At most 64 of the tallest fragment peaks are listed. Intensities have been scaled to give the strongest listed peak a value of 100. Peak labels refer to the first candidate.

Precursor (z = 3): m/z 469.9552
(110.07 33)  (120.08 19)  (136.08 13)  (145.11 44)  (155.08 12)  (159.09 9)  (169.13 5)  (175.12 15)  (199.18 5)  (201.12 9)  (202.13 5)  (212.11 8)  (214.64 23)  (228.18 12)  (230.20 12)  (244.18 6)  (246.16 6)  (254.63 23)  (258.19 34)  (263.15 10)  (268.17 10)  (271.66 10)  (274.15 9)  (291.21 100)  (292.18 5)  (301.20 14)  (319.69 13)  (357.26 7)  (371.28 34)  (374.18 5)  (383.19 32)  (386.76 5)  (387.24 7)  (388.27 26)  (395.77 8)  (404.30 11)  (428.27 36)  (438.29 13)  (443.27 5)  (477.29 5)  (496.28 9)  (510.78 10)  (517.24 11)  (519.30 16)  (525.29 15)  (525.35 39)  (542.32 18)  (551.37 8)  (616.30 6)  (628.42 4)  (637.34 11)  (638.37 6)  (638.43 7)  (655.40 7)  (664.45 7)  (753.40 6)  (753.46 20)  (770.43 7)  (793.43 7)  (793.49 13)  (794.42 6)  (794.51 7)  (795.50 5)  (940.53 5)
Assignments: 291.21 -> y1, 145.11 -> cleaved tag, 525.35 -> b4, 428.27 -> y2, 371.28 -> b2, 258.19 -> b1, 110.07 -> imm. H, 383.19 -> int. PGLD, 214.64 -> y2²⁺, 753.46 -> b6, 542.32 -> y3, 519.30 -> y8²⁺, 525.29 -> y3-NH3, 319.69 -> y4-NH3²⁺, 155.08 -> int. PG, 230.20 -> a1, 263.15 -> y3-NH3²⁺, 268.17 -> int. LPG, 271.66 -> y3²⁺, 510.78 -> y8-NH3²⁺, 496.28 -> int. PGLDL, 770.43 -> y5, 655.40 -> y4, 638.43 -> b5, 638.37 -> y4-NH3, 753.40 -> y5-NH3, 940.53 -> y7
Potential peptides: {"(+144.10)-LLPGLDLNHK(+144.10)": "99%"}
Modifications: an iTRAQ 4-plex tag on the N-terminus and an iTRAQ 4-plex tag on K10
Molecular formula: C59[13C]6H110N16[15N]2O16
Calculated mass: 1406.8489 Da
Precursor mass error: -3.7 ppm
Cleavages seen: 9 of 9
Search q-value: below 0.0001
Protein: Neprilysin (Mme, Q61391)
Species: Mus musculus
Precursor neutral mass: 1406.844 Da

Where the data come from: Species: Mus musculus. Experimental condition: material: sperm; itraq mix: Cmtm4 knockout and wild type. Proteins were cut into peptides with trypsin. Instrument for these spectra: Q Exactive.